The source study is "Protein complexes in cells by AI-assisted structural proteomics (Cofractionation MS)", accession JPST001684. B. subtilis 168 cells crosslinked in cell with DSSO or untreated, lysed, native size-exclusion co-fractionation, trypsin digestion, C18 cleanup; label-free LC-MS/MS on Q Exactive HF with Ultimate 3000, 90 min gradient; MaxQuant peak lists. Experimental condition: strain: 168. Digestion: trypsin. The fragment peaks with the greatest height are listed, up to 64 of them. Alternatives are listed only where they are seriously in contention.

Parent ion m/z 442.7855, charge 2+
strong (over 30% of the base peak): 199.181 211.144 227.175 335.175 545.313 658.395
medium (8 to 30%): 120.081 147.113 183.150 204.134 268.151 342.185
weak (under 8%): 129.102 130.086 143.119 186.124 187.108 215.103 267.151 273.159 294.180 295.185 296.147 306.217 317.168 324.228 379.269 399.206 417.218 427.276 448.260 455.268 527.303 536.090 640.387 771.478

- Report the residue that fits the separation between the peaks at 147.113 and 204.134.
  gap=57.021; residue=glycine (G); residue mass=57.021

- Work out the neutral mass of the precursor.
  883.556 Da, where the mass equals 2 times (m/z − 1.00728).

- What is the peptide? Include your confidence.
  * IIIPLMGK - very high, 99%

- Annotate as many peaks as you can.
  129.102 (y1-H2O); 130.086 (y1-NH3); 147.113 (y1); 183.150 (internal IP-CO); 186.124 (y2-H2O); 187.108 (y2-NH3); 199.181 (a2); 204.134 (y2); 211.144 (internal IP); 227.175 (b2); 273.159 (y5²⁺); 324.228 (internal IIP); 335.175 (y3); 342.185 (internal PLM); 399.206 (internal PLMG); 448.260 (y4); 455.268 (internal IPLM); 545.313 (y5); 658.395 (y6); 771.478 (y7)

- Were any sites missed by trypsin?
  No.

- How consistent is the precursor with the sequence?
  Against the calculated m/z of 442.7855, the error is -0.1 ppm.